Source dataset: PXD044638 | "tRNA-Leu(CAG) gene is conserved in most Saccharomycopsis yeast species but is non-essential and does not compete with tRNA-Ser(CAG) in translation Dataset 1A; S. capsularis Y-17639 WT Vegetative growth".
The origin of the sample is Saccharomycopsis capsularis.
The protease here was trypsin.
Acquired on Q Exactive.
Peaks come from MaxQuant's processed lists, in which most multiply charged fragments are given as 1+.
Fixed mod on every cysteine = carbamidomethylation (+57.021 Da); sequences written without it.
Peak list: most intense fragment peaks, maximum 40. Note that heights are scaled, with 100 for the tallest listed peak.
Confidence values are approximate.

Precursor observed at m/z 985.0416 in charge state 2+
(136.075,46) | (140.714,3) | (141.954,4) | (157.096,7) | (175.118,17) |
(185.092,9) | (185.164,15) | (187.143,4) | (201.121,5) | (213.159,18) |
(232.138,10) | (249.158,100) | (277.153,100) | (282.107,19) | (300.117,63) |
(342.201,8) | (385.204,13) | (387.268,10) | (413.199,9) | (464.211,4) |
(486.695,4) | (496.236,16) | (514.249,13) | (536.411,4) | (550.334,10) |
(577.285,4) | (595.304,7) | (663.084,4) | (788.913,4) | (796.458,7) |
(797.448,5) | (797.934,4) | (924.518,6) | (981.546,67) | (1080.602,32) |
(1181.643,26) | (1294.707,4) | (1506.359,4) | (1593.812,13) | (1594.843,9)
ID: YLVPSDLTVGQFVYVIR 99%
PTMs: none; Precursor mass error: -1.7 ppm; Share of listed intensity explained: 83%; Bond coverage: 10 of 16; Protein: Autophagy-related protein (DASC09_058130, A0AAV5QVD2); Location: 49-65; Stretches of unproven order: Y1-L2, P4-L7, F12-V13, V15-I16
Peak annotations: 136.075 = immonium Y; 157.096 = int. VG; 175.118 = y1; 185.092 = int. PS; 185.164 = int. LV-CO; 201.121 = int. TV; 213.159 = int. LV; 249.158 = a2; 277.153 = b2; 282.107 = int. PSD-H2O; 300.117 = int. PSD; 387.268 = y3; 413.199 = int. PSDL; 514.249 = int. PSDLT; 550.334 = y4; 788.913 = y14-NH3++; 796.458 = y6; 797.448 = y14++; 924.518 = y7; 981.546 = y8; 1080.602 = y9; 1181.643 = y10